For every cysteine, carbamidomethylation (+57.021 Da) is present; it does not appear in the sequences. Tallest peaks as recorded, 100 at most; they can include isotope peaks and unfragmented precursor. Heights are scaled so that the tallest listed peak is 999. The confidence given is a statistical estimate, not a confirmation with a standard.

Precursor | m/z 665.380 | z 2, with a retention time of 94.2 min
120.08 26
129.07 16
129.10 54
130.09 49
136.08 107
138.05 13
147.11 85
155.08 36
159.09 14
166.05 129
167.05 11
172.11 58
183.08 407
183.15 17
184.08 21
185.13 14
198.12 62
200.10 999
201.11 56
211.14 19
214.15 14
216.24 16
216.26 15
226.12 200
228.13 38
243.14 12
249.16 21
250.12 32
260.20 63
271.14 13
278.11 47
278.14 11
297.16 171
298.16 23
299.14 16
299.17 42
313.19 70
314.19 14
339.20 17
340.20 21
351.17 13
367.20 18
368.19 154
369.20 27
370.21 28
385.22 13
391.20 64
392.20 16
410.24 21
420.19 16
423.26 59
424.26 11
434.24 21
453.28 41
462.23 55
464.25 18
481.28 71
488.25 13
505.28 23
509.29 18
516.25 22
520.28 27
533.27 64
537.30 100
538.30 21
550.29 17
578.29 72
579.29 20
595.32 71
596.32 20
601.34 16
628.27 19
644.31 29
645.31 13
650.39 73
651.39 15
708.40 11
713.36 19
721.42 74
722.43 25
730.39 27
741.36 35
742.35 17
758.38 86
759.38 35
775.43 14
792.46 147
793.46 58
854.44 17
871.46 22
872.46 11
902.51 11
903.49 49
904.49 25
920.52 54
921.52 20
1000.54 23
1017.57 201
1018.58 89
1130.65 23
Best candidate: AQLPQAALNYIK (very strong)
Bond coverage: 10 of 11; Protein match: Adenylosuccinate synthetase (purA, B4F271); Protein positions: 390-401; Organism: Proteus mirabilis
Peak identities: 147.11 y1+ | 260.20 y2+ | 423.26 y3+ | 537.30 y4+ | 650.39 y5+ | 721.42 y6+ | 792.46 y7+ | 920.52 y8+ | 1017.57 y9+ | 509.29 y9++ | 1130.65 y10+ | 200.10 b2+ | 313.19 b3+ | 410.24 b4+ | 129.10 y1-H2O+ | 130.09 y1-NH3+ | 903.49 y8-NH3+ | 1000.54 y9-NH3+ | 183.08 b2-NH3+ | 172.11 a2+ | 183.15 internal LP-CO | 185.13 internal AL | 198.12 internal PQ-CO | 211.14 internal LP | 226.12 internal PQ | 228.13 internal LN | 250.12 internal NY-CO | 271.14 internal QAA | 278.11 internal NY | 297.16 internal PQA | 299.17 internal ALN | 339.20 internal QLP | 368.19 internal PQAA | 370.21 internal AALN | 391.20 internal LNY | 462.23 internal ALNY | 595.32 internal PQAALN | 136.08 imm(Y) | 184.08 b2-NH3+ isotope | 201.11 b2+ isotope | 298.16 internal PQA isotope | 369.20 internal PQAA isotope | 392.20 internal LNY isotope | 424.26 y3+ isotope | 538.30 y4+ isotope | 596.32 internal PQAALN isotope | 651.39 y5+ isotope | 722.43 y6+ isotope | 793.46 y7+ isotope | 904.49 y8-NH3+ isotope | 921.52 y8+ isotope | 1018.58 y9+ isotope

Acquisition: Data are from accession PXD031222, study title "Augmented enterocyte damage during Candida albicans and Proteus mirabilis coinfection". Species listed for the study: Candida albicans and Proteus mirabilis HI4320. Recorded for this sample: strain: HI4320; medium: KBM cell culture medium; treatment: none (unconditioned medium); time: 5 h. The protease here was trypsin. Measured on Q Exactive HF.